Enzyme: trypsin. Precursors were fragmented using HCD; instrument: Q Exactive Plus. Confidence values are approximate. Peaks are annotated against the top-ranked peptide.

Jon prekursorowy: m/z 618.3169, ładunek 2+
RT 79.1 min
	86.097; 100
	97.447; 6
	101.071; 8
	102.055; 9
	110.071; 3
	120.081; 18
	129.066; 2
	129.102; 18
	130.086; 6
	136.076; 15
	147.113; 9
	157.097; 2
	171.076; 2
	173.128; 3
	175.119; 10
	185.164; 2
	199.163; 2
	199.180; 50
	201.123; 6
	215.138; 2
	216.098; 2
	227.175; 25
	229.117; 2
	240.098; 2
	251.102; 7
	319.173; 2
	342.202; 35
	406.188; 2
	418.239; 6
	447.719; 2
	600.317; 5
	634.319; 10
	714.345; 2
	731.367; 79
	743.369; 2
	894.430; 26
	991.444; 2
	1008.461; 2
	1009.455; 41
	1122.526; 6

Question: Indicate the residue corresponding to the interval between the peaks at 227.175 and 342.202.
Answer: The peaks are 115.027 apart, matching aspartate (D) with residue mass 115.027.

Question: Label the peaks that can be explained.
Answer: 86.097 -> imm L/I | 731.367 -> y7 | 199.180 -> a2 | 1009.455 -> y9 | 342.202 -> b3 | 894.430 -> y8 | 227.175 -> b2 | 136.076 -> imm Y | 634.319 -> y6 | 175.119 -> y1 | 102.055 -> imm E | 201.123 -> int LD-CO | 418.239 -> y4 | 229.117 -> int LD | 319.173 -> y3 | 447.719 -> y8++ | 714.345 -> y7-NH3 | 991.444 -> y9-H2O

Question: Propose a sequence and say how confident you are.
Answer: ILDYPSEVSGR (0.99)

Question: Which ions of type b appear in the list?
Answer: b2 and b3.

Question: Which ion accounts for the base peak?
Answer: What appears at m/z 86.097 is imm L/I, namely the immonium ion of leucine or isoleucine.

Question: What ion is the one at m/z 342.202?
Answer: m/z 342.202 is b3: the first 3 residues (ILD), charge 1+.

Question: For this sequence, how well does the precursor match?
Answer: From the calculated m/z, 618.3170, an error of -0.1 ppm follows.